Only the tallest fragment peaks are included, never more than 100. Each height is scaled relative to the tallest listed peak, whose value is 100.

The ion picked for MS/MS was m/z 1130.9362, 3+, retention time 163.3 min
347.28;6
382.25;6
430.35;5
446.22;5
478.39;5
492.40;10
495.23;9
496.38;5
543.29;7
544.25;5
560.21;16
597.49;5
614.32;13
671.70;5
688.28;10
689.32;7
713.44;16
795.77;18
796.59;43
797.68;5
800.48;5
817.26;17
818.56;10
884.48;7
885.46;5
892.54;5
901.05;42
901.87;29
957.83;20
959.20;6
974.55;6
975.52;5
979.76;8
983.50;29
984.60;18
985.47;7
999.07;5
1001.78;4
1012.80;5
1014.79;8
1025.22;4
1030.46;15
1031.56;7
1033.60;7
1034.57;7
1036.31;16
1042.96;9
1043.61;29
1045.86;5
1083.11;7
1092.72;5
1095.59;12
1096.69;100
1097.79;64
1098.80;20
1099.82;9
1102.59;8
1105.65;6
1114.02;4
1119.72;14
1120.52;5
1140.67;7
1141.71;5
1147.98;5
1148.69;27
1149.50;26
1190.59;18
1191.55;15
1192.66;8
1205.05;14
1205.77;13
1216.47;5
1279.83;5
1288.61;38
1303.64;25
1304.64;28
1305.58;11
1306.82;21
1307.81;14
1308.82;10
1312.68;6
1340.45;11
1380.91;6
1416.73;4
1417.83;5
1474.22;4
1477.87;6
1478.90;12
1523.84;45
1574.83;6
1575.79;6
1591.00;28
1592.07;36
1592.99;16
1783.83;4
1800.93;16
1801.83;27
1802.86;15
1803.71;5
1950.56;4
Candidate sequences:
  (+229.16)-AQ(+0.98)LAVGNVLPIGNLPEGTIIC(+57.02)NVEQNVGDR, probability 95%
Mods: a TMT 6/10/11-plex tag on the N-terminus, deamidation on Q2 and carbamidomethylation on C21
Formula: C143[13C]4H245N40[15N]O48S
Calculated mass: 3389.7816 Da
Mass error: +1.5 ppm
Share of listed intensity explained: 45%
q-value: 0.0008
Organism: Paratrimastix pyriformis
Measured neutral mass: 3389.787 Da
What each peak is:
347.28  y3
430.35  b2
446.22  y4
492.40  b8^2
560.21  y5
614.32  b4
688.28  y6
713.44  b5
800.48  y7-NH3
817.26  y7
884.48  b7
885.46  b7 isotope
901.05  y16^2
957.83  y17^2
983.50  b8
984.60  b8 isotope
1014.79  y18^2
1030.46  y9
1031.56  y9 isotope
1042.96  y19^2
1096.69  b9
1097.79  b9 isotope
1190.59  y10
1191.55  y10 isotope
1205.05  y22^2
1303.64  y11
1306.82  b11
1307.81  b11 isotope
1416.73  y12
1477.87  b13
1574.83  y14
1575.79  y14 isotope
1591.00  b14
1783.83  y16-NH3
1800.93  y16

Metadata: The origin of the sample is Paratrimastix pyriformis. Recorded for this sample: material: cells; tmt channels: differential centrifugation subcellular fractions (LOPIT). Proteins were cut into peptides with trypsin. The mass spectrometer used was Orbitrap Fusion, with CID as the fragmentation method. MS2 resolution: low (0.5 m/z tolerance).